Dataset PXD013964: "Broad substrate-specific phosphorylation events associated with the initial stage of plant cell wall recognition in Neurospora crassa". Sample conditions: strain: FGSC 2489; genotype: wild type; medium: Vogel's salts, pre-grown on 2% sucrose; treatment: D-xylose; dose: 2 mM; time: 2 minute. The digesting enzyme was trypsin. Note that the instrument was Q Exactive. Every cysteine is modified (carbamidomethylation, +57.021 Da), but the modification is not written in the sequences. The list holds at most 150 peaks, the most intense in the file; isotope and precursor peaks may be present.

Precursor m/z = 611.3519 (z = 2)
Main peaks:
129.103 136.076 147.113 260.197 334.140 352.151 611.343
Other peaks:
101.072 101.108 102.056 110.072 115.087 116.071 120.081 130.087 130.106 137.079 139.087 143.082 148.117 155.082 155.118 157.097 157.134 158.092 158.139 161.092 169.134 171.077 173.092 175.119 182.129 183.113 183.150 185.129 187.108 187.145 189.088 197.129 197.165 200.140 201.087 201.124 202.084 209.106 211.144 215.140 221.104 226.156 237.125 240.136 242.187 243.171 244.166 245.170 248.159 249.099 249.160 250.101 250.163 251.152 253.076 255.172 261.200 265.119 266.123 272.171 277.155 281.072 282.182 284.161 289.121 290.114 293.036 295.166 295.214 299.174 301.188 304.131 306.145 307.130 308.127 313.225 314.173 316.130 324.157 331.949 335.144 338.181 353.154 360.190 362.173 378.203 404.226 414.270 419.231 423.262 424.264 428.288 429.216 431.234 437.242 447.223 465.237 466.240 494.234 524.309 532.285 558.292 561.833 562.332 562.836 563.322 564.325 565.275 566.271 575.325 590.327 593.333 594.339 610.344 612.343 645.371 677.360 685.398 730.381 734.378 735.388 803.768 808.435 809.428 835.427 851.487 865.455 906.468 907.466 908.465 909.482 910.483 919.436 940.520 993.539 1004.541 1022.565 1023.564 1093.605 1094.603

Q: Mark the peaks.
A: 175.119 = y1, 404.226 = y4, 532.285 = y5, 645.371 = y6, 808.435 = y7, 909.482 = y8, 1022.565 = y9, 1093.605 = y10, 200.140 = b2, 313.225 = b3, 414.270 = b4, 158.092 = y1-NH3, 182.129 = b2-H2O, 183.113 = b2-NH3, 295.214 = b3-H2O, 101.108 = a1, 360.190 = ITY-H2O internal, 378.203 = ITY internal, 101.072 = imm. Q, 136.076 = imm. Y, 137.079 = imm. Y 13C, 910.483 = y8 13C, 1023.564 = y9 13C, 1094.603 = y10 13C

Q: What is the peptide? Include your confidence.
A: KAITYLQSAAR
Match confidence: 99%
Other possibilities: none